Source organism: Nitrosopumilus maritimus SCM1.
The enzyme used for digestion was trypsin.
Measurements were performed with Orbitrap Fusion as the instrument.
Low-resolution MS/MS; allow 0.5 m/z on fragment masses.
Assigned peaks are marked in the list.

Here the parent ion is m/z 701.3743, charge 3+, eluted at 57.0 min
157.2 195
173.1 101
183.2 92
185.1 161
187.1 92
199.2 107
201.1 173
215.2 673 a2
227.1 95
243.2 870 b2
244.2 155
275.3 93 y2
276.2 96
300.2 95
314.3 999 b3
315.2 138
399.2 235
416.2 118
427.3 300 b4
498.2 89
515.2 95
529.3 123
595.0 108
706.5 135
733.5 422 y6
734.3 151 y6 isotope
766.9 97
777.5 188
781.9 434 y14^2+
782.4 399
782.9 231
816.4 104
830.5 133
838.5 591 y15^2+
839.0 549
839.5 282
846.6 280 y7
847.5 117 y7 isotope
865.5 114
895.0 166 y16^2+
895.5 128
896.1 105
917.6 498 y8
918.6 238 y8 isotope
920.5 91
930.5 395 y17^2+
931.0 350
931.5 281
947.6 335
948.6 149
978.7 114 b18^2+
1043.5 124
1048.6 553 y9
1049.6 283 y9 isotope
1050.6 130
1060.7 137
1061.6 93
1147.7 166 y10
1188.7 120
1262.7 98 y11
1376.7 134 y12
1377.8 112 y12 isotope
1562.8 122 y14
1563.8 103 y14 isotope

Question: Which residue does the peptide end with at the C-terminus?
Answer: Lysine, written K.

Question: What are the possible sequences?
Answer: IEAILGENDVMAISEELKK - almost certain

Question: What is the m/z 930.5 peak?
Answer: m/z 930.5 is y17^2+: the last 17 residues (AILGENDVMAISEELKK), charge 2+.

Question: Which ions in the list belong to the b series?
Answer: b2, b3, b4 and b18.

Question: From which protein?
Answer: Nitrogen regulatory protein P-II (Nmar_0587, A9A354), residues 4 to 22.